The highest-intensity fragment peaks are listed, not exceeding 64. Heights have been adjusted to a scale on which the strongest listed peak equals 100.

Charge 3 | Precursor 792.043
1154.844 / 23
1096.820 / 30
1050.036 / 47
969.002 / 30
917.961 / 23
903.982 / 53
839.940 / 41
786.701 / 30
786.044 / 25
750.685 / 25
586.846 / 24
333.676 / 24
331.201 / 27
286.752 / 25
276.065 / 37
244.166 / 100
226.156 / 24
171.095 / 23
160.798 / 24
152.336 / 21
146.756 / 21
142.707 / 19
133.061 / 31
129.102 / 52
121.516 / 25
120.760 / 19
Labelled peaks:
y1-H2O: 129.102
y2-H2O: 226.156
y2: 244.166
b2: 276.065
y3: 331.201
parent-H2O(3+): 786.044
y14(2+): 839.940
y15(2+): 903.982
y17(2+): 1050.036
First choice: DC[+57.0215]YEKLTRNNIYEMNVSPK, 0.90
PTMs: carbamidomethylation on C2
Monoisotopic mass: 2373.1093 Da
Matched intensity: 49%
Cleavages seen: 5 of 18
From protein: Transcriptional regulator Kaiso-like isoform X2 (LOC113496751, A0A7E5VU58)
Species: Trichoplusia ni
Measured neutral mass: 2373.107 Da
Order taken from the database: D1-C2, Y3-E4, L6-V16, P18-K19

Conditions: Origin (species): Trichoplusia ni. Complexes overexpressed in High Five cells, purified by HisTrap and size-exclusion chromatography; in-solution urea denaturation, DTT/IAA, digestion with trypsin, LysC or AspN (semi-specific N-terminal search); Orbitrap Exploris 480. Conditions of this sample: strain: High Five cells; material: purified recombinant human UBR4/KCMF1/CALM1 complex with copurified insect proteins; extract: HisTrap affinity and size-exclusion purification. The digesting enzyme was Asp-N. Fragment spectra were generated by HCD and measured on Orbitrap Exploris 480.